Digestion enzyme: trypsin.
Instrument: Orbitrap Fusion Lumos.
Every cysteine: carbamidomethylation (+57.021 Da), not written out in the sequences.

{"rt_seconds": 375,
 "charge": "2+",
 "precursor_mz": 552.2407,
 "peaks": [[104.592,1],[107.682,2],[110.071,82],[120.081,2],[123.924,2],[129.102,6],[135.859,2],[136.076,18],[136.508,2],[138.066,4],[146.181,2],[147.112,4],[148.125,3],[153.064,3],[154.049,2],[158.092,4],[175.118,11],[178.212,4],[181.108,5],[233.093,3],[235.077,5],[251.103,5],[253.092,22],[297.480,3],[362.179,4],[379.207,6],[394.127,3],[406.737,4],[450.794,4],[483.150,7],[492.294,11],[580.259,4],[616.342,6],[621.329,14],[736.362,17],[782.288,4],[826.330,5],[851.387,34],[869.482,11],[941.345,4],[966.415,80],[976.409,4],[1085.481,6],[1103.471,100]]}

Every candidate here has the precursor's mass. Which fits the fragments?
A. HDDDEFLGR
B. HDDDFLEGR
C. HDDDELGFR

C. The b and y ion matches total 8 for A, 7 for B and 10 for C.

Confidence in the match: almost certain
Peak annotations: parent at 1103.471, imm H at 110.071, y8 at 966.415, y7 at 851.387, b2 at 253.092, y6 at 736.362, y5 at 621.329, y4 at 492.294, y1 at 175.118, b4 at 483.150, y3 at 379.207, b7 at 782.288, y1-NH3 at 158.092, y3-NH3 at 362.179, imm F at 120.081